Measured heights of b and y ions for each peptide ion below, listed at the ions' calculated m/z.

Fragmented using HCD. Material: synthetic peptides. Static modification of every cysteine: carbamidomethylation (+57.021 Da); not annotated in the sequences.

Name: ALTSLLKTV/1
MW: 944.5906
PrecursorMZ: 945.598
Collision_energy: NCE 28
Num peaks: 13
185.1284 7 b2
219.1339 3 y2
286.1761 11 b3
347.2289 46 y3
373.2082 27 b4
460.3130 25 y4
486.2922 94 b5
573.3970 8 y5
599.3763 60 b6
660.4291 8 y6
727.4713 21 b7
761.4767 9 y7
828.5189 100 b8

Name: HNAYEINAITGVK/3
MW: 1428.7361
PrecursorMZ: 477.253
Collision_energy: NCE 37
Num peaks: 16
147.1128 47 y1
246.1812 15 y2
252.1091 73 b2
303.2027 32 y3
323.1462 65 b3
404.2504 93 y4
486.2096 62 b4
517.3344 36 y5
554.3058 12 y10^2+
588.3715 40 y6
615.2521 100 b5
702.4145 50 y7
728.3362 16 b6
815.4985 7 y8
842.3792 4 b7
913.4163 3 b8

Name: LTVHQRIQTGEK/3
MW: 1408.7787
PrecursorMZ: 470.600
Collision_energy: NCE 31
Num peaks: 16
147.1128 25 y1
215.1390 21 b2
276.1554 6 y2
333.1768 6 y3
368.2166 5 b6^2+
416.2378 5 y7^2+
434.2245 10 y4
480.2671 40 y8^2+
488.7880 6 b8^2+
548.7965 100 y9^2+
562.2831 3 y5
567.8226 6 b10^2+
598.3307 97 y10^2+
632.3439 14 b11^2+
648.8546 88 y11^2+
959.5269 5 y8

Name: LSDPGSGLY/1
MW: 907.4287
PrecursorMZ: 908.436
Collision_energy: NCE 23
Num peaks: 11
316.1503 2 b3
413.2031 1 b4
439.2187 1 y4
470.2245 4 b5
496.2402 1 y5
557.2566 16 b6
593.2930 100 y6
614.2780 18 b7
708.3199 23 y7
727.3621 76 b8
795.3519 1 y8

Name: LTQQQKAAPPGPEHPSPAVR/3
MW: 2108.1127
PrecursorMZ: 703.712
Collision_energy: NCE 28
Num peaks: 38
175.1190 5 y1
215.1390 3 b2
313.6847 3 y6^2+
343.1976 1 b3
382.2141 12 y7^2+
442.2773 3 y4
471.2562 5 b4
483.7720 3 b9^2+
495.2618 10 y9^2+
523.7725 2 y10^2+
529.3093 3 y5
532.2984 1 b10^2+
560.8091 1 b11^2+
572.2989 8 y11^2+
599.3148 6 b5
620.8253 100 y12^2+
626.3621 56 y6
656.3439 15 y13^2+
673.8568 1 b13^2+
691.8624 16 y14^2+
727.4097 3 b6
742.3862 30 b14^2+
755.9099 18 y15^2+
763.4210 8 y7
798.4468 7 b7
819.9391 10 y16^2+
869.4839 32 b8
883.9684 7 y17^2+
892.4636 2 y8
947.9977 4 y18^2+
968.0078 2 b19^2+
989.5163 4 y9
998.5216 2 y19^2+
1046.5377 5 y10
1120.6110 6 b11
1143.5906 7 y11
1240.6433 3 y12
1346.7063 4 b13

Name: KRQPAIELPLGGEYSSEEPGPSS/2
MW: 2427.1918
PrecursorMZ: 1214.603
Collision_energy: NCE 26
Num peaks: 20
285.2033 3 b2
290.1347 7 y3
347.1561 4 y4
413.2619 4 b3
444.2089 100 y5
573.2515 9 y6
581.3518 2 b5
694.4359 4 b6
823.4785 11 b7
876.3582 2 y9
928.4811 5 b17^2+
936.5625 28 b8
993.0024 20 b18^2+
1041.5287 8 b19^2+
1070.0394 16 b20^2+
1118.5659 2 b21^2+
1146.6993 5 b10
1150.5557 4 y22^2+
1162.0819 17 b22^2+
1492.6438 4 y15

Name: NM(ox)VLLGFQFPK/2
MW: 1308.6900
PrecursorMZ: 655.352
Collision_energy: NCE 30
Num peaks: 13
147.1128 5 y1
244.1656 27 y2
262.0856 100 b2
361.1540 57 b3
391.2340 17 y3
474.2381 20 b4
519.2925 6 y4
587.3221 1 b5
666.3610 8 y5
723.3824 66 y6
836.4665 61 y7
949.5505 66 y8
1048.6190 47 y9

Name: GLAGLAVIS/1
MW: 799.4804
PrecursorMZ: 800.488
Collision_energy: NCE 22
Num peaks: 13
171.1128 1 b2
219.1339 1 y2
242.1499 1 b3
299.1714 2 b4
318.2024 1 y3
389.2395 2 y4
412.2554 15 b5
483.2926 34 b6
502.3235 1 y5
559.3450 2 y6
582.3610 100 b7
630.3821 3 y7
695.4450 66 b8

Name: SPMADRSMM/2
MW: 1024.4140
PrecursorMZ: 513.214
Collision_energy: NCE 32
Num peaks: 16
150.0583 10 y1
185.0921 21 b2
281.0988 1 y2
316.1326 4 b3
329.6525 2 b6^2+
373.1685 4 b7^2+
387.1697 2 b4
469.6983 47 y8^2+
524.2319 9 y4
639.2589 22 y5
658.2977 3 b6
710.2960 90 y6
745.3298 4 b7
841.3365 100 y7
876.3702 6 b8
938.3893 7 y8

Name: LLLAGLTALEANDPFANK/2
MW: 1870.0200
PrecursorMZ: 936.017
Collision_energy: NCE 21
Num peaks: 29
147.1128 22 y1
227.1754 32 b2
261.1557 41 y2
332.1928 23 y3
340.2595 25 b3
411.2966 28 b4
468.3181 38 b5
576.3140 77 y5
581.4021 56 b6
682.4498 43 b7
691.3409 24 y6
730.8726 7 y14^2+
753.4869 58 b8
766.3912 20 y15^2+
805.3839 49 y7
822.9332 55 y16^2+
866.5710 45 b9
876.4210 80 y8
995.6136 50 b10
1005.4636 100 y9
1066.6506 10 b11
1118.5476 94 y10
1180.6936 14 b12
1189.5848 58 y11
1290.6324 98 y12
1295.7206 29 b13
1403.7166 14 y13
1460.7380 33 y14
1531.7751 12 y15

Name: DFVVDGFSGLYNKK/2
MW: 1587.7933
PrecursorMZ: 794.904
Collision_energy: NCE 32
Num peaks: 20
147.1128 5 y1
263.1026 100 b2
275.2078 5 y2
362.1711 45 b3
389.2507 10 y3
461.2395 3 b4
507.2744 3 y9^2+
552.3140 10 y4
564.7878 4 y10^2+
614.3220 7 y11^2+
633.2878 2 b6
663.8563 4 y12^2+
665.3981 4 y5
722.4196 7 y6
809.4516 17 y7
956.5200 6 y8
1013.5414 23 y9
1128.5684 36 y10
1227.6368 26 y11
1326.7052 4 y12

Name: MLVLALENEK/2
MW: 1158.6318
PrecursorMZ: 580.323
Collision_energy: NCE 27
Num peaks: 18
147.1128 2 y1
245.1318 100 b2
276.1554 2 y2
344.2002 48 b3
352.1847 1 y6^2+
390.1983 10 y3
408.7267 2 y7^2+
457.2843 6 b4
458.2609 4 y8^2+
514.8030 1 y9^2+
519.2409 15 y4
528.3214 5 b5
632.3250 30 y5
641.4055 1 b6
703.3621 75 y6
816.4462 90 y7
915.5146 79 y8
1028.5986 12 y9